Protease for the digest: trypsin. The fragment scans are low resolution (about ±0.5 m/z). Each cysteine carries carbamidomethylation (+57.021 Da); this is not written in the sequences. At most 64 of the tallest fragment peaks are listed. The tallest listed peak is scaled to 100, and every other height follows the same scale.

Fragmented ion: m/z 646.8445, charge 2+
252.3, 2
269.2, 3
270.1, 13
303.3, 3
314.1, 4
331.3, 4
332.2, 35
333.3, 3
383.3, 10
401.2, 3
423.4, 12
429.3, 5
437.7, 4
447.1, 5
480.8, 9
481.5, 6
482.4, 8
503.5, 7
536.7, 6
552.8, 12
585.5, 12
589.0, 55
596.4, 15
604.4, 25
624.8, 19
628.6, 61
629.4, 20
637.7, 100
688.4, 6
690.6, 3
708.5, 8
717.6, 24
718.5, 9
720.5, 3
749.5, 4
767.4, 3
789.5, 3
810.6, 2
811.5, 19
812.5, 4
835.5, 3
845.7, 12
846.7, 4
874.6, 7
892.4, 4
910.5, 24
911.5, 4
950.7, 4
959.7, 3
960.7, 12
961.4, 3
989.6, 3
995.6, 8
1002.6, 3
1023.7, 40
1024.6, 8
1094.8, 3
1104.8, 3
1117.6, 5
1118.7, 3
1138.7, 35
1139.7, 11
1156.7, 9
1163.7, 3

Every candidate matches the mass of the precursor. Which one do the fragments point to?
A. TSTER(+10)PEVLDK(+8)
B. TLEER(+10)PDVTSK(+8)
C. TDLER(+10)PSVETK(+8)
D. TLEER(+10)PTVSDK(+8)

A, which is TSTER(+10)PEVLDK(+8).

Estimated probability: 0.99
Peak annotations:
precursor-18(2+) 637.7
b9 1023.7
b10 1138.7
b8 910.5
b7 811.5
y10(2+) 596.4
b5 585.5
b10 M+1 1139.7
y3 383.3
y6 708.5
y4 482.4
b9 M+1 1024.6
y7 874.6
b8 M+1 911.5
b7 M+1 812.5
y6-18 690.6
b4-18 401.2
y9 1104.8
y2-18 252.3